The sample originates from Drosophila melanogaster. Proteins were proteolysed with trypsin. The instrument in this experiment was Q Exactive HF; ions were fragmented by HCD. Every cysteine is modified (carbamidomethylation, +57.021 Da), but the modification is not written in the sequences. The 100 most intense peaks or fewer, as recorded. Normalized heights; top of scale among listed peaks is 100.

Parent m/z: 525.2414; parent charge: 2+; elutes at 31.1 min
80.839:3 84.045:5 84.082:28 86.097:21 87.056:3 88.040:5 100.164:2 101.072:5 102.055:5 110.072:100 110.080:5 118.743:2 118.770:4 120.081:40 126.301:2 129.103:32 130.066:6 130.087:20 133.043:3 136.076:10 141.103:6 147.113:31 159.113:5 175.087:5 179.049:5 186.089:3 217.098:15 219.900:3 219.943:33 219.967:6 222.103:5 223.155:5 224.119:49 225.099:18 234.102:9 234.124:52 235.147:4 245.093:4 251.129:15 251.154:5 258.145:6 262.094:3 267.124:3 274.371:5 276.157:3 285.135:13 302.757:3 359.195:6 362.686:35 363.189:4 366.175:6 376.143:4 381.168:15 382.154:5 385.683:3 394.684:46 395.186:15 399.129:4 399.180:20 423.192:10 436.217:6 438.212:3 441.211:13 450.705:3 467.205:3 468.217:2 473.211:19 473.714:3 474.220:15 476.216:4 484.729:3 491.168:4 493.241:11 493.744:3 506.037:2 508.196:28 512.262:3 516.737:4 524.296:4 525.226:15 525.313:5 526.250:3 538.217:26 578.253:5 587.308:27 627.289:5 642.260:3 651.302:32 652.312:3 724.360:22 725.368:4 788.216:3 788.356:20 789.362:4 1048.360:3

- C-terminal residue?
  Lysine, i.e. K.

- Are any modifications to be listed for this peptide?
  Yes, namely oxidation on M6.

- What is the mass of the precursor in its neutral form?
  Evaluating 2 × (m/z − 1.00728) gives 1048.468 Da.

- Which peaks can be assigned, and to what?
  147.113  y(1) +K
276.157  y(2) +E
423.192  y(3) +M[Oxidation]
538.217  y(4) +D
651.302  y(5) +I
788.356  y(6) +H
394.684  y(6)²⁺
468.217  y(7)²⁺ +F
399.180  b(3) +NFH
512.262  b(4) +I
627.289  b(5) +D
129.103  y(1)-H2O
130.087  y(1)-NH3
258.145  y(2)-H2O
359.195  y(3)-CH4SO
474.220  y(4)-CH4SO
587.308  y(5)-CH4SO
724.360  y(6)-CH4SO
362.686  y(6)-CH4SO²⁺
385.683  y(6)-H2O²⁺
436.217  y(7)-CH4SO²⁺
245.093  b(2)-NH3
381.168  b(3)-H2O
382.154  b(3)-NH3
87.056  a(1)
234.124  a(2)
493.241  precursor-CH4SO²⁺
285.135  internal-FH
366.175  internal-HID
84.045  E-H2O immonium
84.082  K-NH3 immonium
86.097  L/I immonium
88.040  D immonium
102.055  E immonium
110.072  H immonium
120.081  F immonium
363.189  y(6)-CH4SO²⁺ M+1
395.186  y(6)²⁺ M+1
493.744  precursor-CH4SO²⁺ M+1
652.312  y(5) M+1
725.368  y(6)-CH4SO M+1
789.362  y(6) M+1

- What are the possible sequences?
  NFHIDM[Oxidation]EK (confidence 99%)

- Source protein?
  Phosphatidylserine synthase (Pss, Q9VPD3), residues 193 to 200.

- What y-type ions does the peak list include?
  y1, y2, y3, y4, y5, y6 and y7.